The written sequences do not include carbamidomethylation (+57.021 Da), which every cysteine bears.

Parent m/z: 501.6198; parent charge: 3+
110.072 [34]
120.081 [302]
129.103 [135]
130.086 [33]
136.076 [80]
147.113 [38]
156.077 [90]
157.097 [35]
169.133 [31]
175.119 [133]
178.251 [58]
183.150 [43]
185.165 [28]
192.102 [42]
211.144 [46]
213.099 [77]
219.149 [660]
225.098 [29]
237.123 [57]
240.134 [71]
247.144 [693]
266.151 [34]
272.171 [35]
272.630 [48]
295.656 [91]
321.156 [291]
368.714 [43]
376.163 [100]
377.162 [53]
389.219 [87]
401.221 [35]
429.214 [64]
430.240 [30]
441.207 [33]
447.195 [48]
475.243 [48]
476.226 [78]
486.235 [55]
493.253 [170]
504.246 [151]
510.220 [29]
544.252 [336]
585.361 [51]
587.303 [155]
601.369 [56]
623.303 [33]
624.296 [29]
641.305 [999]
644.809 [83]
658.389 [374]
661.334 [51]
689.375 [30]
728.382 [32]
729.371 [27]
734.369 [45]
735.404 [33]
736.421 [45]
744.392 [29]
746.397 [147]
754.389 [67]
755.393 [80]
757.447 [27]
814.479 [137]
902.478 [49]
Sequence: QHGAVPVGVGVLVDR
Estimated probability: 0.99
Monoisotopic mass: 1501.8365 Da
Precursor mass error: +0.7 ppm
Backbone bonds with an ion: 8 of 14
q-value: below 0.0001
Measured neutral mass: 1501.838 Da
Stretches of unproven order: Q1-V5, V11-L12, V13-D14
Ions assigned: y6 (658.389); b5 (493.253); b8 (746.397); y8 (814.479); y1 (175.119); b6 2+ (295.656); y3 (389.219); b5-NH3 (476.226); y5 (601.369); b4-NH3 (377.162); b10 (902.478); b5-H2O (475.243); imm(H) (110.072); b8-H2O (728.382); b7 (689.375); b8-NH3 (729.371)

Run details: The sample analysed here came from Moorella thermoacetica ATCC 39073. Experimental condition: strain: ATCC 39073. Cleavage enzyme: trypsin. Tandem mass spectra were obtained on Orbitrap Fusion Lumos by means of HCD fragmentation.